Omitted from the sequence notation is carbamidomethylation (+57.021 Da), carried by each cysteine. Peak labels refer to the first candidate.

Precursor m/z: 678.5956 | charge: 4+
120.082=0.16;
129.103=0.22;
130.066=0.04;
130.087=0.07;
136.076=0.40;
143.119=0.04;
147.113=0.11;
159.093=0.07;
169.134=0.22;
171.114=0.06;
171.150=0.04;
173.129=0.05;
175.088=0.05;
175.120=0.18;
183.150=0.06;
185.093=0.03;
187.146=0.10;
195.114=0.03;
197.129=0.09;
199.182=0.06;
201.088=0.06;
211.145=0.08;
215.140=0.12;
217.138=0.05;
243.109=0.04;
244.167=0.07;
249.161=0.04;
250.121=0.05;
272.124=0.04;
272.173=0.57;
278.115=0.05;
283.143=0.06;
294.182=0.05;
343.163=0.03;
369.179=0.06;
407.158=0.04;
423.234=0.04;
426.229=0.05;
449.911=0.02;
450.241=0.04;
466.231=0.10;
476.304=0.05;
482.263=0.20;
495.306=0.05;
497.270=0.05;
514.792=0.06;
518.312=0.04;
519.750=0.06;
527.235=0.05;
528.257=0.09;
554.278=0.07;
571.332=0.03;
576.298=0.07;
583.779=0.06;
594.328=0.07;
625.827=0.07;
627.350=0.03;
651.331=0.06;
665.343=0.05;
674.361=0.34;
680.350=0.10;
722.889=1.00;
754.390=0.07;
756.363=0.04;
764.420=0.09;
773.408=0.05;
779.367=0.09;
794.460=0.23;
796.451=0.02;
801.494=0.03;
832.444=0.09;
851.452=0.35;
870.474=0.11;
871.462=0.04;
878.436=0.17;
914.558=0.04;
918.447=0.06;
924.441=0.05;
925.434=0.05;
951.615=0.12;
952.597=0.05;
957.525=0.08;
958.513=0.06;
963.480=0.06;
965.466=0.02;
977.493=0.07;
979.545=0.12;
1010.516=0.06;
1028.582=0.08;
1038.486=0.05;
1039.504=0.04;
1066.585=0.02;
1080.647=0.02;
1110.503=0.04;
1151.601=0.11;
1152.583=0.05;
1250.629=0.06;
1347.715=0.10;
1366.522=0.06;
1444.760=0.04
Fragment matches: 175.120: y1, 423.234: y3, 554.278: y4, 754.390: y6, 851.452: y7, 426.229: y7++, 979.545: y8, 1151.601: y10, 576.298: y10++, 625.827: y11++, 1347.715: y12, 674.361: y12++, 449.911: y12+++, 1444.760: y13, 722.889: y13++, 482.263: y13+++, 773.408: y14++, 211.145: b2, 518.312: b5, 665.343: b6, 764.420: b7, 924.441: b8, 1038.486: b9, 519.750: b9++, 583.779: b10++, 369.179: y6-NH3++, 965.466: y17-H2O++, 183.150: a2, 272.124: int. VGD, 294.182: int. PPV, 466.231: int. PPVGD, 594.328: int. PPVGDK, 651.331: int. PVAHM[+15.9949]V, 120.082: imm F
Top hit: LPVAHM[+15.9949]VCNQTPPVGDKPSLMTFR
Confidence: high
Molecular formula: C118H191N33O34S3
Neutral mass: 2710.353 Da
Order taken from the database: L1-P2, V3-H5, G15-D16, S19-L20, T22-F23

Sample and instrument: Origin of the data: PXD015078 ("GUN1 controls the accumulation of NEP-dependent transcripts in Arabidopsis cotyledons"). Origin (species): Arabidopsis thaliana. Sample details: strain: Col-0; genotype: wild type; material: seedlings (cotyledons); treatment: lincomycin; time: 6 days after sowing; extract: soluble protein fraction. Digestion enzyme: trypsin. Data were collected on Q Exactive.